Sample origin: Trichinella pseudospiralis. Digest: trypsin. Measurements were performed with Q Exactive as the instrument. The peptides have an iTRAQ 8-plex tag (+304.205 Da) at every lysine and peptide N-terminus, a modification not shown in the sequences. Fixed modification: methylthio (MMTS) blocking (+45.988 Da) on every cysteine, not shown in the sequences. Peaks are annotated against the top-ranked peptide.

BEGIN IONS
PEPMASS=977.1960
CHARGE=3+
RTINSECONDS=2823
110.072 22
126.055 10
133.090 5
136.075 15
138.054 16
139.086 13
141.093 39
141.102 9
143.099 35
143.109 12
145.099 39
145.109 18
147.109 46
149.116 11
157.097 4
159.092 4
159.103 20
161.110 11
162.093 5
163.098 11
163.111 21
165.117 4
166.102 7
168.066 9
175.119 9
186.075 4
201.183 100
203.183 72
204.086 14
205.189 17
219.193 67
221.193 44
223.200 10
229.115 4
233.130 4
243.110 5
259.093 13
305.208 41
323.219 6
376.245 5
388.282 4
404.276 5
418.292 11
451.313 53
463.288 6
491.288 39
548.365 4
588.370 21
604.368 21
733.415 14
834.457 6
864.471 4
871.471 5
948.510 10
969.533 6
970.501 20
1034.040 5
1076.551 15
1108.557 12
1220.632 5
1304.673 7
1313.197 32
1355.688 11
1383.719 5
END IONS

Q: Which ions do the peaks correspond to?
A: y1 451.313, y2 588.370, y4 864.471, y6 1108.557, b1 491.288, b2 604.368, b3 733.415, b4 834.457, b5 948.510, b6 1076.551, a1 463.288, immonium H 110.072, immonium W 159.092, intact tag 305.208

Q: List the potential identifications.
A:
1. WLETNQLAEKDEFEHK	secure